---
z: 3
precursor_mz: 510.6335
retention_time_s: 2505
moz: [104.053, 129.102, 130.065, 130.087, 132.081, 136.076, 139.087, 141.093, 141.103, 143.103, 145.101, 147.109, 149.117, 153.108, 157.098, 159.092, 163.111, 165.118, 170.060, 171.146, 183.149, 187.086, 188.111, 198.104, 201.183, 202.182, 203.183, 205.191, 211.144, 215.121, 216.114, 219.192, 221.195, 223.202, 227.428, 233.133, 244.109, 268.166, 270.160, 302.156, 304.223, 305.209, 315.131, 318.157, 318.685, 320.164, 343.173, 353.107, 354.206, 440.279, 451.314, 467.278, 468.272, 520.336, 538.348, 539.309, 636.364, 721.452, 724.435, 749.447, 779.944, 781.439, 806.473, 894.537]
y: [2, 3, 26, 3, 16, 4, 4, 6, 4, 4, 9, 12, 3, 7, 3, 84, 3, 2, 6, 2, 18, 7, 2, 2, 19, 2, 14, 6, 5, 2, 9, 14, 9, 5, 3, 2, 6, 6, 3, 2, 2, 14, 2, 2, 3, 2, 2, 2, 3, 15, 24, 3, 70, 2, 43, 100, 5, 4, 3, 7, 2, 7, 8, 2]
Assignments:
136.076: Y immonium
159.092: W immonium
183.149: int(PL-CO)
211.144: int(PL)
216.114: int(GW-CO)
244.109: int(GW)
268.166: int(PLG)
305.209: intact tag
354.206: y3-NH3++
440.279: a1+
451.314: y1+
468.272: b1+
520.336: y2-H2O+
538.348: y2+
539.309: b2+
636.364: b3+
721.452: a4+
724.435: y3+
749.447: b4+
781.439: y4+
806.473: b5+
894.537: y5+
Call: (+304.21)-YAPLGWSK(+304.21) [0.99]
Modified residues: an iTRAQ 8-plex tag on the N-terminus and an iTRAQ 8-plex tag on K8
Mass error: -5.0 ppm
Matched intensity: 66%
Cleavages seen: 7 of 7
Neutral mass: 1528.879 Da

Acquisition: The specimen is from Capra hircus. Recorded for this sample: strain: Anhui white goat; material: ovary; itraq mix: prepubertal and pubertal ovaries. Enzyme: trypsin. The instrument was Q Exactive HF.